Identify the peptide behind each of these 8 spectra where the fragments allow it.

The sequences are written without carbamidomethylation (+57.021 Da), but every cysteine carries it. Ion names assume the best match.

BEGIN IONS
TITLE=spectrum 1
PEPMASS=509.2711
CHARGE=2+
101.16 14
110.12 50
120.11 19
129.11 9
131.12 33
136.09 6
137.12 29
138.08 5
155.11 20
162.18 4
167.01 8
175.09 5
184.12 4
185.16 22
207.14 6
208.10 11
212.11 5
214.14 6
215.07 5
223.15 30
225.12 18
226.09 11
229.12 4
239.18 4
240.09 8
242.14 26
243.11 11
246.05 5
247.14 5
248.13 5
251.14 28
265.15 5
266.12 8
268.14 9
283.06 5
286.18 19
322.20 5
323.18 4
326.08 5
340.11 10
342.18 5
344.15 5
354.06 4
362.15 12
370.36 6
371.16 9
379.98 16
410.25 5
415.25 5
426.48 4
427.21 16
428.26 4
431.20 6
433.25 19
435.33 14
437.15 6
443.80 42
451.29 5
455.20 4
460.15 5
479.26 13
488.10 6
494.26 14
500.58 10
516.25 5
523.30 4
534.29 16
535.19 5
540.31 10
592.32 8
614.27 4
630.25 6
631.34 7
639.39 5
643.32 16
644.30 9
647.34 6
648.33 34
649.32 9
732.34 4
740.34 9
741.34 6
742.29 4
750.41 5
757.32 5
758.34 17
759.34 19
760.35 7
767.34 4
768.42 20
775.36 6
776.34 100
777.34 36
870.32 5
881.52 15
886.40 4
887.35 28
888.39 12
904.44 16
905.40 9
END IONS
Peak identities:
mz,ion
120.11,imm F
185.16,y1
214.14,a2
225.12,b2-NH3
242.14,b2
268.14,y2-H2O or y4 2+
286.18,y2
342.18,a3
415.25,y3-H2O
433.25,y3
443.80,y7-H2O 2+
516.25,y4-H2O
534.29,y4
535.19,y4 isotope
630.25,y5-H2O
631.34,y5-NH3
648.33,y5
649.32,y5 isotope
732.34,b6
758.34,y6-H2O
759.34,y6-NH3
760.35,y6-NH3 isotope
776.34,y6
777.34,y6 isotope
886.40,y7-H2O
904.44,y7
905.40,y7 isotope
Peptide matches:
1. IQQNTFTR[+10.0083] | very strong
PTMs: a heavy SILAC label on R8
Calculated monoisotopic mass: 1016.5279 Da
Bond coverage: 7 of 7
Neutral mass: 1016.528 Da

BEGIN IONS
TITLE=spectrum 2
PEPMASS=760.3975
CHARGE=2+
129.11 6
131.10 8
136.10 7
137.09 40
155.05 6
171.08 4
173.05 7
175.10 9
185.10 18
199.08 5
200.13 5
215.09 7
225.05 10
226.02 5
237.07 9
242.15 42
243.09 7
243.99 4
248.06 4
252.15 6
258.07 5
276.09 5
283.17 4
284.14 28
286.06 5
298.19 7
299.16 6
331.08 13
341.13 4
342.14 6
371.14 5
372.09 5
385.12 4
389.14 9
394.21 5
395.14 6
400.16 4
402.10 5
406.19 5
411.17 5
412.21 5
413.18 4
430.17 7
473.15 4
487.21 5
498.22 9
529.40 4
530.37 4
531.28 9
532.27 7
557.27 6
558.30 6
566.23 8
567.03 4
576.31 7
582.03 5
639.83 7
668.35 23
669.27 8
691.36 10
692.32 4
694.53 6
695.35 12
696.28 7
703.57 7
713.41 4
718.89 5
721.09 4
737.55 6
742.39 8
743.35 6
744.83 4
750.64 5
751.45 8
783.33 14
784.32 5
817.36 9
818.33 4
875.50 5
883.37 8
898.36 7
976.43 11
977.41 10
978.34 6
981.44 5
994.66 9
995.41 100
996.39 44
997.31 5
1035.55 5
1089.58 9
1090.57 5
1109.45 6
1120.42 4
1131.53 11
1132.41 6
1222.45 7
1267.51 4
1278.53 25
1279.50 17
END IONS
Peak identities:
mz,ion
185.10,y1
225.05,b2-NH3
242.15,b2
371.14,b3-H2O
372.09,b3-NH3
389.14,b3
394.21,y3-NH3
411.17,y3
498.22,y4
639.83,y11 2+
668.35,y6
669.27,y6 isotope
751.45,precursor-H2O 2+
783.33,y7
784.32,y7 isotope
898.36,y8
995.41,y9
996.39,y9 isotope
1109.45,b10
1131.53,y10
1132.41,y10 isotope
1278.53,y11
1279.50,y11 isotope
Peptide matches:
1. IQFK[+8.0142]PDDGISPER[+10.0083] | very strong
PTMs: a heavy SILAC label on K4 and a heavy SILAC label on R13
Calculated monoisotopic mass: 1518.7797 Da
Bond coverage: 9 of 12
Organism: Homo sapiens
Neutral mass: 1518.780 Da

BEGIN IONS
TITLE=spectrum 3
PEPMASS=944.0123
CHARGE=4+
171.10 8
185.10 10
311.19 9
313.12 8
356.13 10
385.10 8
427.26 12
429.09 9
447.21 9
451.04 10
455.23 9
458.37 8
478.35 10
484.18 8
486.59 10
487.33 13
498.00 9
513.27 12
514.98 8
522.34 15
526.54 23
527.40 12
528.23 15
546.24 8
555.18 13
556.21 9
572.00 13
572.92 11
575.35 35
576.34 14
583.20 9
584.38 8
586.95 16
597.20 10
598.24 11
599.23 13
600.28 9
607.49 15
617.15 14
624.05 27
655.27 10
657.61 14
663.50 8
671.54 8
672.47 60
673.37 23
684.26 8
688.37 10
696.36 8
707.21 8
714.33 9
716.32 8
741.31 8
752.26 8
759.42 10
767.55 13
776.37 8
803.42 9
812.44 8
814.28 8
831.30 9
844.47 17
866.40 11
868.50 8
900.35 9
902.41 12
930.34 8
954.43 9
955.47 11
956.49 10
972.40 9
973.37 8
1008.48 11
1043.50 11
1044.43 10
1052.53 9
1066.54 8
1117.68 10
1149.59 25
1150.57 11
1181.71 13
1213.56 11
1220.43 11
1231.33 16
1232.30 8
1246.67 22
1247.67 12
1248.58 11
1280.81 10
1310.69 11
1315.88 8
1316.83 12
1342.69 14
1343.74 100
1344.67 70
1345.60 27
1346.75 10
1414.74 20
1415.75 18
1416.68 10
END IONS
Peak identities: no ion series assigned
Peptide matches: not identified
Neutral mass: 3772.020 Da

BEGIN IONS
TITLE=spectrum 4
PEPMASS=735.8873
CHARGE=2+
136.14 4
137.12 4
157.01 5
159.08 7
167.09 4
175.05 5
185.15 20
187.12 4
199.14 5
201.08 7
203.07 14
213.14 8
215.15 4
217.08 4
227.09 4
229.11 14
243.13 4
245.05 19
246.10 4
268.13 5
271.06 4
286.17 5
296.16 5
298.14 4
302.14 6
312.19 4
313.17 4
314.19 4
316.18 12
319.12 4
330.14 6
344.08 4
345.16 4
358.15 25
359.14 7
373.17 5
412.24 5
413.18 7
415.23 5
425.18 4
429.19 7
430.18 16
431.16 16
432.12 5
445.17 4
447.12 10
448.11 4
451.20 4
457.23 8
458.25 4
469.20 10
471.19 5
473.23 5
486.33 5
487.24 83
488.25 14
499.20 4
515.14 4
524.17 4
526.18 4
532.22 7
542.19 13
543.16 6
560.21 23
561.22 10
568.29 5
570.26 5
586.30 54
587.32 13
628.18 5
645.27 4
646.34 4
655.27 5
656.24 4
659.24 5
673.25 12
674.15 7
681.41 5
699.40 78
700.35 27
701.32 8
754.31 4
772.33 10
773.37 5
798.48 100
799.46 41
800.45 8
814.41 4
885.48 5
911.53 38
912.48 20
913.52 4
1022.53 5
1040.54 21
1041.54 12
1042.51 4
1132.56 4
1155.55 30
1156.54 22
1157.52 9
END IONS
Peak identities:
mz,ion
167.09,y1-H2O
175.05,a2
185.15,y1
203.07,b2
268.13,y2-H2O
286.17,y2
298.14,b3-H2O
316.18,b3
373.17,y3
412.24,y4-H2O
430.18,y4
431.16,b4
432.12,b4 isotope
469.20,y5-H2O
487.24,y5
488.25,y5 isotope
532.22,a5
542.19,b5-H2O
543.16,b5-H2O isotope
560.21,b5
561.22,b5 isotope
568.29,y6-H2O
586.30,y6
587.32,y6 isotope
645.27,a6
655.27,b6-H2O
673.25,b6
674.15,b6 isotope
681.41,y7-H2O
699.40,y7
700.35,y7 isotope
754.31,b7-H2O
772.33,b7
773.37,b7 isotope
798.48,y8
799.46,y8 isotope
885.48,b8
911.53,y9
912.48,y9 isotope
1022.53,y10-H2O
1040.54,y10
1041.54,b10
1042.51,b10 isotope
1155.55,y11
1156.54,y11 isotope
Peptide matches:
1. SDIDEIVLVGGSTR[+10.0083] | very strong
PTMs: a heavy SILAC label on R14
Calculated monoisotopic mass: 1469.7601 Da
Bond coverage: 12 of 13
Organism: Homo sapiens
Neutral mass: 1469.760 Da

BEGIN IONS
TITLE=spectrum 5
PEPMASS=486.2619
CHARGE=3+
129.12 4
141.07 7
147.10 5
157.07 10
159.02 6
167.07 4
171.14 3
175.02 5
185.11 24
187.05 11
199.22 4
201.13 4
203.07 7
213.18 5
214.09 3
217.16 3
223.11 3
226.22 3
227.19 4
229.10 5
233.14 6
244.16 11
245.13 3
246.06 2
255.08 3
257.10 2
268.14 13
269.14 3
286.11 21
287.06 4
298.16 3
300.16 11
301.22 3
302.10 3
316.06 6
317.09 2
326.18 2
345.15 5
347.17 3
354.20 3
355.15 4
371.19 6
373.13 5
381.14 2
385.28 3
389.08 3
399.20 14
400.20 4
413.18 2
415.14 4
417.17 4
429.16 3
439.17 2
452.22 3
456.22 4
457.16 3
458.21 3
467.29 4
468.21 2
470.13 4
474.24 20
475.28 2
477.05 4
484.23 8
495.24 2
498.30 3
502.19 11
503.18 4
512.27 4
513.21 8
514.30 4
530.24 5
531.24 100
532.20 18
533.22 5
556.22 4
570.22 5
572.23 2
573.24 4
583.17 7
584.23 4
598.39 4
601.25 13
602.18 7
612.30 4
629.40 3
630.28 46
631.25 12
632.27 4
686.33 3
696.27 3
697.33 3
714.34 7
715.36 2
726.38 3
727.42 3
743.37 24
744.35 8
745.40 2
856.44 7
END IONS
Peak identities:
mz,ion
175.02,a2
185.11,y1
187.05,b4 2+
203.07,b2
268.14,y2-H2O
286.11,y2
373.13,b4
399.20,y3-H2O
417.17,y3
474.24,y4
475.28,y4 isotope
484.23,b5-H2O
502.19,b5
503.18,b5 isotope
513.21,y5-H2O
514.30,y5-H2O isotope
531.24,y5
532.20,y5 isotope
601.25,b6
630.28,y6
631.25,y6 isotope
714.34,b7
715.36,b7 isotope
743.37,y7
744.35,y7 isotope
856.44,y8
Peptide matches:
1. SDIGEVILVGGMTR[+10.0083] | very strong
PTMs: a heavy SILAC label on R14
Calculated monoisotopic mass: 1455.7631 Da
Bond coverage: 11 of 13
Organism: Homo sapiens
Neutral mass: 1455.764 Da

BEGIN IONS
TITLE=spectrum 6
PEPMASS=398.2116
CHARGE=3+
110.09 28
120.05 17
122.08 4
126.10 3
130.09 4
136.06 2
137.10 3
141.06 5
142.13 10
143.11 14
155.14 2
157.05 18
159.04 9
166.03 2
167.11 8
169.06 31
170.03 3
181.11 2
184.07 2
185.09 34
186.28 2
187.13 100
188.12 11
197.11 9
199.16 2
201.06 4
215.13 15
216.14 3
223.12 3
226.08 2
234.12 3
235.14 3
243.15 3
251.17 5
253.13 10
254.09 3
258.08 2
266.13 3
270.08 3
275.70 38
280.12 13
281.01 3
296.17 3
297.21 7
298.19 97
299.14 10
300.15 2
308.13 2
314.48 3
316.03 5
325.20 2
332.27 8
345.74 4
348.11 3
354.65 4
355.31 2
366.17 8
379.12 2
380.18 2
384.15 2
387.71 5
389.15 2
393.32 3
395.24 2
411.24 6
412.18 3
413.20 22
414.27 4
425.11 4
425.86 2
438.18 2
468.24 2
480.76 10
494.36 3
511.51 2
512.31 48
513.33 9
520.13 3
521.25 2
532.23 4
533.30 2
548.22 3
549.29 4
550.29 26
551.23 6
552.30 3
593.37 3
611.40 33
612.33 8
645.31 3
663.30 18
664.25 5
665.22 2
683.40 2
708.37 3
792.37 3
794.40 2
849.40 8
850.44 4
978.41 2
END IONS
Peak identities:
mz,ion
110.09,imm H
167.11,y1-H2O
185.09,y1
187.13,a2
197.11,b2-H2O
215.13,b2
275.70,y4 2+
280.12,y2-H2O
298.19,y2
332.27,y5 2+
413.20,y3
414.27,y3 isotope
480.76,y8-H2O 2+
532.23,y4-H2O
533.30,y4-H2O isotope
550.29,y4
551.23,y4 isotope
663.30,y5
664.25,y5 isotope
792.37,y6
849.40,y7
850.44,y7 isotope
Peptide matches:
1. TLEGELHDLR[+10.0083] | very strong
PTMs: a heavy SILAC label on R10
Calculated monoisotopic mass: 1191.6123 Da
Bond coverage: 8 of 9
Organism: Homo sapiens
Neutral mass: 1191.613 Da

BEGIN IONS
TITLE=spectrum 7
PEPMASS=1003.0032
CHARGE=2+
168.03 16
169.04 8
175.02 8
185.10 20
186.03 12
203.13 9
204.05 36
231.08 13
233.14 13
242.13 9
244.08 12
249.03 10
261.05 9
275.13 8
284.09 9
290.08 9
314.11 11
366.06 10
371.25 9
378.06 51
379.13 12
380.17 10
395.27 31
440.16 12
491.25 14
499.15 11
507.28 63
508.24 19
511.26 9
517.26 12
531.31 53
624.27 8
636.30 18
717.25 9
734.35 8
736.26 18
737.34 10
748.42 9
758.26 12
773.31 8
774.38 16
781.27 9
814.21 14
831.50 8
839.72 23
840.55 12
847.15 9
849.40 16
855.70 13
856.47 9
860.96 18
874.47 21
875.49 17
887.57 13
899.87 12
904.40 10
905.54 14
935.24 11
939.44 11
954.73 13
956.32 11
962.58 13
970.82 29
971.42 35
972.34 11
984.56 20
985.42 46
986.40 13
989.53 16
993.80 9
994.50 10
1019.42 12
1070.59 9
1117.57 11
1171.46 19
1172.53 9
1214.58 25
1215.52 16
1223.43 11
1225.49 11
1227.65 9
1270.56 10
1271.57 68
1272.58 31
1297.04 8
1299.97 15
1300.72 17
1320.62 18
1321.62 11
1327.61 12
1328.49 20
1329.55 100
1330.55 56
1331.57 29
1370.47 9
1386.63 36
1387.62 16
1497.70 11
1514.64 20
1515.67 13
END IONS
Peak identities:
mz,ion
168.03,y1-NH3
185.10,y1
203.13,a2
231.08,b2
378.06,b3
379.13,b3 isotope
395.27,y3
491.25,b4
531.31,y4
636.30,y12 2+
717.25,b6-NH3
734.35,b6
773.31,b7-H2O
774.38,y7
989.53,y9
993.80,precursor-H2O 2+
1117.57,y10
1214.58,y11
1215.52,y11 isotope
1270.56,b12-H2O
1271.57,y12
1272.58,y12 isotope
1386.63,y13
1387.62,y13 isotope
1497.70,y14-NH3
1514.64,y14
1515.67,y14 isotope
Peptide matches:
1. MVM[+15.9949]IQDGPQNTGADK[+8.0142]PLR[+10.0083] | very strong
PTMs: oxidation on M3, a heavy SILAC label on K15 and a heavy SILAC label on R18
Calculated monoisotopic mass: 2003.9887 Da
Bond coverage: 12 of 17
Organism: Homo sapiens
Neutral mass: 2003.992 Da

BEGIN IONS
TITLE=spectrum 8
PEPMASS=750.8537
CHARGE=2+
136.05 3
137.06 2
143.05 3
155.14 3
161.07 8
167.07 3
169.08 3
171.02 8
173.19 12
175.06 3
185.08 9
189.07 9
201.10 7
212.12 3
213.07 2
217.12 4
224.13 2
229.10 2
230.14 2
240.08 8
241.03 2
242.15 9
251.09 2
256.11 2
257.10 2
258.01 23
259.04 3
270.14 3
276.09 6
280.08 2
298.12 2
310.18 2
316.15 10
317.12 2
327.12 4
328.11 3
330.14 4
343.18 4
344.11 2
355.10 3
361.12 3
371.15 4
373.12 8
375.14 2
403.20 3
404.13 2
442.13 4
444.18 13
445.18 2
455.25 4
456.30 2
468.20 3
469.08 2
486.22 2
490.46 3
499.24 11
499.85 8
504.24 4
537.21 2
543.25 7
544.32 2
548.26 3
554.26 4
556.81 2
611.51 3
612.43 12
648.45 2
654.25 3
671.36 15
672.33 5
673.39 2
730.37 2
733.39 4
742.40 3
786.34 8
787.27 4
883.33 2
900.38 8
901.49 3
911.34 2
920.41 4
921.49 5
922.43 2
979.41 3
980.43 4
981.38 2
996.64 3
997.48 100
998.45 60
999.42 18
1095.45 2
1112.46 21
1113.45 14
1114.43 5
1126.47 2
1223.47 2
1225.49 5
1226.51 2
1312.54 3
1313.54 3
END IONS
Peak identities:
mz,ion
161.07,a2
167.07,y1-H2O
171.02,b2-H2O
185.08,y1
189.07,b2
224.13,y2-H2O
242.15,y2
258.01,b3-H2O
276.09,b3
355.10,y3-H2O
361.12,a4
371.15,b4-H2O
373.12,y3
444.18,y4
445.18,y4 isotope
486.22,b5-H2O
499.24,y9 2+
504.24,b5
543.25,y5
544.32,y5 isotope
654.25,y6-NH3
671.36,y6
672.33,y6 isotope
786.34,y7
787.27,y7 isotope
883.33,y8-NH3
900.38,y8
901.49,y8 isotope
979.41,y9-H2O
980.43,y9-NH3
981.38,y9-NH3 isotope
997.48,y9
998.45,y9 isotope
1095.45,y10-NH3
1112.46,y10
1113.45,y10 isotope
1225.49,y11
1226.51,y11 isotope
1312.54,y12
1313.54,y12 isotope
Peptide matches:
1. TSSLDPNDQVAMGR[+10.0083] | very strong
PTMs: a heavy SILAC label on R14
Calculated monoisotopic mass: 1499.6914 Da
Bond coverage: 12 of 13
Organism: Homo sapiens
Neutral mass: 1499.693 Da

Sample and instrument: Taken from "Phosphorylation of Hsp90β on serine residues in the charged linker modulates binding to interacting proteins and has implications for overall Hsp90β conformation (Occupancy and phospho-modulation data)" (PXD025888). Source species: Homo sapiens. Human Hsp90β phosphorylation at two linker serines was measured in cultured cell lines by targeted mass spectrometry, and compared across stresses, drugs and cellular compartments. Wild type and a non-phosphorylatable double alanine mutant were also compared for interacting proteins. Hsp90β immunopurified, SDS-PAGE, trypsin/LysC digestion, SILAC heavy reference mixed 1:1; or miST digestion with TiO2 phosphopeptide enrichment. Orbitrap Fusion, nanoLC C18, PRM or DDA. Mass spectrometer used: Orbitrap Fusion. Fragments were measured at unit resolution, so match them within 0.5 m/z.